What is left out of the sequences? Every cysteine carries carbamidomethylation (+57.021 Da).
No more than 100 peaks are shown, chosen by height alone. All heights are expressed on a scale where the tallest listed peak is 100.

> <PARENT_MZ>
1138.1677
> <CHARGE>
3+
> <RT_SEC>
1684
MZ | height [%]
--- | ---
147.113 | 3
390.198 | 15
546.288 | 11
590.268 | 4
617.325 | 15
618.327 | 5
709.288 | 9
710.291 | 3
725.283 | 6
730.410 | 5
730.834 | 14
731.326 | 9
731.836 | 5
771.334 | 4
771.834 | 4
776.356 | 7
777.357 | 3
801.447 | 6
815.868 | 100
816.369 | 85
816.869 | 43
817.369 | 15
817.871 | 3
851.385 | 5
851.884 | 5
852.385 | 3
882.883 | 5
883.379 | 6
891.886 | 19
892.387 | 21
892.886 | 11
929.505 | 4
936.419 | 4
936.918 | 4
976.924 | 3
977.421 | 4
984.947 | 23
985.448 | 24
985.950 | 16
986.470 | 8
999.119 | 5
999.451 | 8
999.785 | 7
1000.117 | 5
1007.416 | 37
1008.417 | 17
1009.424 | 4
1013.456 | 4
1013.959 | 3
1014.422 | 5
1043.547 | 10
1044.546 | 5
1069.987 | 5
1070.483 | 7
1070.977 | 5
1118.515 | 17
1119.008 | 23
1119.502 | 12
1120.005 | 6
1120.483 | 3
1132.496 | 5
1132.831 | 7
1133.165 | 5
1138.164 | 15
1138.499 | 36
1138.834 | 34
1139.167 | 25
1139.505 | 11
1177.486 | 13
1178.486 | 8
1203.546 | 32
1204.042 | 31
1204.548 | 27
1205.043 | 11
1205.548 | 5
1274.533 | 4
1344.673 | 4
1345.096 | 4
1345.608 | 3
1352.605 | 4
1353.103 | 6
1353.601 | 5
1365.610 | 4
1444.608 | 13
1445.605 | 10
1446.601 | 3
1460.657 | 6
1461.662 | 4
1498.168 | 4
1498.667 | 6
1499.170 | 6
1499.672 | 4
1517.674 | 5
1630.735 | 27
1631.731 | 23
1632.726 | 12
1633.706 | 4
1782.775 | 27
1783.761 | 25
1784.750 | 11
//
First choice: GSEGSPGHP(ox)GQP(ox)GPP(ox)GPP(ox)GAP(ox)GPCCGGGAAIAGVGGEK
Confidence: 60%
Alternatives: GSEGSP(ox)GHPGQP(ox)GPP(ox)GPP(ox)GAP(ox)GPCCGGGAAIAGVGGEK, probability 10%
Labelled peaks, assuming the first: 147.113 (y1+) | 390.198 (y4+) | 546.288 (y6+) | 590.268 (internal-PGHP(ox)GQ) | 617.325 (y7+) | 618.327 (y7+ isotope) | 709.288 (b8+) | 710.291 (b8+ isotope) | 730.410 (y8+) | 730.834 (y16++) | 771.334 (b17++) | 771.834 (b17++ isotope) | 801.447 (y9+) | 815.868 (y18++) | 816.369 (y18++ isotope) | 816.869 (y18++ 2nd isotope) | 817.369 (y18++ 3rd isotope) | 851.385 (y19++) | 851.884 (y19++ isotope) | 852.385 (y19++ 2nd isotope) | 882.883 (b20-H2O++) | 883.379 (b20-H2O++ isotope) | 891.886 (b20++) | 892.387 (b20++ isotope) | 892.886 (b20++ 2nd isotope) | 929.505 (y11+) | 936.419 (y21++) | 936.918 (y21++ isotope) | 976.924 (b22++) | 977.421 (b22++ isotope) | 984.947 (y22++) | 985.448 (y22++ isotope) | 985.950 (y22++ 2nd isotope) | 1007.416 (b11+) | 1008.417 (b11+ isotope) | 1009.424 (b11+ 2nd isotope) | 1013.456 (y23++) | 1013.959 (y23++ isotope) | 1043.547 (y13+) | 1044.546 (y13+ isotope) | 1069.987 (y24++) | 1070.483 (y24++ isotope) | 1070.977 (y24++ 2nd isotope) | 1118.515 (y25++) | 1119.008 (y25++ isotope) | 1119.502 (y25++ 2nd isotope) | 1120.005 (y25++ 3rd isotope) | 1138.164 (precursor+++) | 1138.499 (precursor+++ isotope) | 1138.834 (precursor+++ 2nd isotope) | 1139.167 (precursor+++ 3rd isotope) | 1177.486 (b13+) | 1178.486 (b13+ isotope) | 1203.546 (y27++) | 1204.042 (y27++ isotope) | 1204.548 (y27++ 2nd isotope) | 1205.043 (y27++ 3rd isotope) | 1274.533 (b14+) | 1352.605 (y30++) | 1353.103 (y30++ isotope) | 1353.601 (y30++ 2nd isotope) | 1444.608 (b16+) | 1445.605 (b16+ isotope) | 1446.601 (b16+ 2nd isotope) | 1460.657 (y16+) | 1461.662 (y16+ isotope) | 1498.168 (y33++) | 1498.667 (y33++ isotope) | 1499.170 (y33++ 2nd isotope) | 1499.672 (y33++ 3rd isotope) | 1517.674 (y17+) | 1630.735 (y18+) | 1631.731 (y18+ isotope) | 1632.726 (y18+ 2nd isotope) | 1633.706 (b37++) | 1782.775 (b20+)

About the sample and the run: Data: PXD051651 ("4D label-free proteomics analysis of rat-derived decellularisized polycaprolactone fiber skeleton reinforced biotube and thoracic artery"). organism=Rattus norvegicus. The enzyme used for digestion was trypsin. MS instrument: Orbitrap Fusion | fragmentation: HCD.